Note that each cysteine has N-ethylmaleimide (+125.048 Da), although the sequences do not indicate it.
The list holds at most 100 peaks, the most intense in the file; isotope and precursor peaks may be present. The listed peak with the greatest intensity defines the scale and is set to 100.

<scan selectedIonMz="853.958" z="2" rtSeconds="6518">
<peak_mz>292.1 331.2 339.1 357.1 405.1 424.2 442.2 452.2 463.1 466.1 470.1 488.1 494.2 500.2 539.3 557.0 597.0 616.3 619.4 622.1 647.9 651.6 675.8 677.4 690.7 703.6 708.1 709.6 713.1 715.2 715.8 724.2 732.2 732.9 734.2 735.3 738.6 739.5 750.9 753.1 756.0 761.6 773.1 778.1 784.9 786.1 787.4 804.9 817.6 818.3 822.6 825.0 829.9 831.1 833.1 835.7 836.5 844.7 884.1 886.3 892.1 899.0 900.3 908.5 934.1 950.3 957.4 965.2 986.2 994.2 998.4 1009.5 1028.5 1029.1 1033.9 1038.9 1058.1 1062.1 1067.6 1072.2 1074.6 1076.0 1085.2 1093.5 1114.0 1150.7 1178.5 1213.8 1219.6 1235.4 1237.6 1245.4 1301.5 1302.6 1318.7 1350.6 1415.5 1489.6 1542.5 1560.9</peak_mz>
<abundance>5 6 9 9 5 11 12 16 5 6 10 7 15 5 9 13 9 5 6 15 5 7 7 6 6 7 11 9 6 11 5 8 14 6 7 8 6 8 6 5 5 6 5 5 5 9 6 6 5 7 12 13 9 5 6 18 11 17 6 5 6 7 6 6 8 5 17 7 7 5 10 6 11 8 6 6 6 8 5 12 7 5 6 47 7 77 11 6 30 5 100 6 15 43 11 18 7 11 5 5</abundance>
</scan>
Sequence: ELNISGPFNIQYLAK
Reliability: 99%
Modifications: none; Explained intensity: 41%; Bonds covered: 9 of 14; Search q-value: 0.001; Order not shown by the fragments: E1-N3, P7-N9, A14-K15
Fragment matches: 331.2 y3; 339.1 b3-18; 357.1 b3; 442.2 a4; 452.2 b4-18; 470.1 b4; 494.2 y4; 539.3 b5-18; 557.0 b5; 597.0 b6-17; 622.1 y5; 735.3 y6; 844.7 prec-18^2+; 1093.5 y9; 1150.7 y10; 1219.6 y11-18; 1237.6 y11; 1350.6 y12; 1489.6 b13; 1542.5 b14-18

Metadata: Digestion was done with trypsin. Spectra from Orbitrap Fusion Lumos, fragmentation method CID. The fragment scans are low resolution (about ±0.5 m/z).